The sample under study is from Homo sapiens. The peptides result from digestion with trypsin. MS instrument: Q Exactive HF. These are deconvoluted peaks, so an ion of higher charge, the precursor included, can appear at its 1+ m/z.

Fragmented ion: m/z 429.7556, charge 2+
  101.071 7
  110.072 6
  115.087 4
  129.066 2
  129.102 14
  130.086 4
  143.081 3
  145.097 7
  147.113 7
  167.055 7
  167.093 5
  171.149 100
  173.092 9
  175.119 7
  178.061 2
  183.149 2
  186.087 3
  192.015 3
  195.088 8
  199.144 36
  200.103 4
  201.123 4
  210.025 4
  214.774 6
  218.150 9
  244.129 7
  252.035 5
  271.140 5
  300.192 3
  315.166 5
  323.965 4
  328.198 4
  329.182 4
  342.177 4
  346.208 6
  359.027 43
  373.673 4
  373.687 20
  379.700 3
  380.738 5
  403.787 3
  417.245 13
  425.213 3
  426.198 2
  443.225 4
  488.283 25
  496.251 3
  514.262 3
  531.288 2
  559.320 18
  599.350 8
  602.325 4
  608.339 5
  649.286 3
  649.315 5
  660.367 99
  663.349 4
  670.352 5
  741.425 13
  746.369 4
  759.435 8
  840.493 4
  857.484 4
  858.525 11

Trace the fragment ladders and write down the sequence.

Precursor: m/z 429.7556; charge: 2+; neutral mass: 857.497 Da.

In the y series, reading runs from the C-terminus and begins at water plus a proton (19.018):
y1 147.113: +128.095 = K
y2 218.150: +71.037 = A
y3 346.208: +128.058 = Q
y4 417.245: +71.037 = A
y5 488.283: +71.038 = A
y6 559.320: +71.037 = A
y7 660.367: +101.047 = T
y8 759.435: +99.068 = V
Gap between the last y ion and the whole peptide (MH+): 99.07 = V

From the N-terminus, the b series, with one proton (1.007) as its origin:
b2 199.144: +198.137 = possibly V + V
b3 300.192: +101.048 = T

matched_peptide = VVTAAAQAK; calculated_mass = 857.497 Da.

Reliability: near certain, 99%
Annotation:
- immonium Q, 101.071
- int(AA-28), 115.087
- y1-18, 129.102
- y1-17, 130.086
- int(AA), 143.081
- int(TA-28), 145.097
- y1, 147.113
- a2, 171.149
- int(TA), 173.092
- b2, 199.144
- int(AQ), 200.103
- y2-17, 201.123
- y2, 218.150
- int(TAA), 244.129
- int(AAQ), 271.140
- b3, 300.192
- int(TAAA), 315.166
- y3-18, 328.198
- y3-17, 329.182
- int(AAAQ), 342.177
- y3, 346.208
- y4, 417.245
- y5, 488.283
- y6, 559.320
- y7, 660.367
- y8-18, 741.425
- y8, 759.435